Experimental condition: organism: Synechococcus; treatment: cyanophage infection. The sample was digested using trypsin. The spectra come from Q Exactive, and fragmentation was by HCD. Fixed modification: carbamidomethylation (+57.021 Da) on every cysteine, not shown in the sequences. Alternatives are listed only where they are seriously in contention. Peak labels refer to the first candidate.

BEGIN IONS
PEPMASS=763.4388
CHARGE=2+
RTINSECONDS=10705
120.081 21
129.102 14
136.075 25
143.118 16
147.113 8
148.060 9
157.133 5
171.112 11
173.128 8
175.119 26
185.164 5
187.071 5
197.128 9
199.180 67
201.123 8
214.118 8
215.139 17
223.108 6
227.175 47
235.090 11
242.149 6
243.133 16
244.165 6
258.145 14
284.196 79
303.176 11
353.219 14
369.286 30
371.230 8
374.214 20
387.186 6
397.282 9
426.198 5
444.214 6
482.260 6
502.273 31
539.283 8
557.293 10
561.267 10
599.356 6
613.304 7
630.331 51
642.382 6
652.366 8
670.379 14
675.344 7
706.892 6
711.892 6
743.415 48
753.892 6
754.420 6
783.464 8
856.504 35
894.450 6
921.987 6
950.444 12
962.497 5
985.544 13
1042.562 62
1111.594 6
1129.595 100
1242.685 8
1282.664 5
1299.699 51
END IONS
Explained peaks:
* 175.119 = y1
* 303.176 = y2
* 374.214 = y3
* 502.273 = y4
* 630.331 = y5
* 743.415 = y6
* 856.504 = y7
* 985.544 = y8
* 1042.562 = y9
* 1129.595 = y10
* 1242.685 = y11
* 1299.699 = y12
* 706.892 = y13^2
* 227.175 = b2
* 284.196 = b3
* 397.282 = b4
* 670.379 = b7
* 783.464 = b8
* 613.304 = y5-17
* 1111.594 = y10-18
* 1282.664 = y12-17
* 652.366 = b7-18
* 199.180 = a2
* 369.286 = a4
* 642.382 = a7
* 143.118 = int LG-28
* 171.112 = int LG
* 173.128 = int LS-28
* 187.071 = int GE
* 201.123 = int LS
* 215.139 = int EL-28
* 242.149 = int LQ
* 243.133 = int EL
* 258.145 = int GLS
* 371.230 = int LGLS
* 387.186 = int LSGE
Sequence: LLGLSGELLQQAQR, probability 99%
Molecular formula: C66H116N20O21
Calculated monoisotopic mass: 1524.8624 Da
Precursor mass error: +0.4 ppm
Cleavages seen: 13 of 13
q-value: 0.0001
Neutral mass: 1524.863 Da
Residues whose order the peaks leave open: none